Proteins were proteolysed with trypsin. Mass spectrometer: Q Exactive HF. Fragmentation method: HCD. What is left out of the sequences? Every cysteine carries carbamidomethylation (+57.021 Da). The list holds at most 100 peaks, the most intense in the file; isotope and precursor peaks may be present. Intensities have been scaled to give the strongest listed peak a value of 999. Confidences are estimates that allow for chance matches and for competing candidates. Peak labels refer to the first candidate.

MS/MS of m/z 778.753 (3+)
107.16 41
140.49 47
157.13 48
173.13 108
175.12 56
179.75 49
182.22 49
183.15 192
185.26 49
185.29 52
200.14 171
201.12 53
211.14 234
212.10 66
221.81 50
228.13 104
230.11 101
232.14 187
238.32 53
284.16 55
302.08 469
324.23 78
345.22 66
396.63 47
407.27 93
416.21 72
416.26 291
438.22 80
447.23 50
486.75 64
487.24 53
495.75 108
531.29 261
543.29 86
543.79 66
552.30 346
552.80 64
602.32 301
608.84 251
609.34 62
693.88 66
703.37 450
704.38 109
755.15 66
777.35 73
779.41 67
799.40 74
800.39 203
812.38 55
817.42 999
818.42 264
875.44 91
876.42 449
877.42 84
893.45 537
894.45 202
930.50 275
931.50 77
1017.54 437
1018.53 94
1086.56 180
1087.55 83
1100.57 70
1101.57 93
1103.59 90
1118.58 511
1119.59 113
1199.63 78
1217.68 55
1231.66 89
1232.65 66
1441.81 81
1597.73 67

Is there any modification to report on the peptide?
Nope.

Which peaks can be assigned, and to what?
| m/z | ion |
|---|---|
| 175.12 | y1 +R |
| 232.14 | y2 +G |
| 345.22 | y3 +L |
| 416.26 | y4 +A |
| 531.29 | y5 +D |
| 602.32 | y6 +A |
| 703.37 | y7 +T |
| 817.42 | y8 +N |
| 930.50 | y9 +L |
| 1017.54 | y10 +S |
| 1118.58 | y11 +T |
| 1231.66 | y12 +L |
| 1441.81 | y14 +PL |
| 230.11 | b2 +QT |
| 893.45 | b8 |
| 447.23 | b8^2 |
| 495.75 | b9^2 +P |
| 1103.59 | b10 +L |
| 552.30 | b10^2 |
| 608.84 | b11^2 +L |
| 799.40 | y8-H2O |
| 800.39 | y8-NH3 |
| 1100.57 | y11-H2O |
| 1101.57 | y11-NH3 |
| 212.10 | b2-H2O |
| 875.44 | b8-H2O |
| 876.42 | b8-NH3 |
| 438.22 | b8-H2O^2 |
| 486.75 | b9-H2O^2 |
| 487.24 | b9-NH3^2 |
| 1086.56 | b10-NH3 |
| 543.29 | b10-H2O^2 |
| 1199.63 | b11-NH3 |
| 693.88 | b13-H2O^2 |
| 173.13 | int(SL-CO) |
| 183.15 | int(PL-CO) |
| 200.14 | int(LN-CO) |
| 201.12 | int(SL) |
| 211.14 | int(PL) |
| 228.13 | int(LN) |
| 324.23 | int(PLL) |
| 543.79 | b10-H2O^2+i |
| 552.80 | b10^2+i |
| 609.34 | b11^2+i |
| 704.38 | y7+i |
| 818.42 | y8+i |
| 877.42 | b8-NH3+i |
| 894.45 | b8+i |
| 931.50 | y9+i |
| 1018.53 | y10+i |
| 1119.59 | y11+i |

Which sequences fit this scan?
  QTAIEHNVPLLTSLNTADALGR: 99%

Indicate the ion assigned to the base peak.
m/z 817.42 is identified as y8, representing the last 8 residues (NTADALGR), charge 1+.

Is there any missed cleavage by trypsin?
No.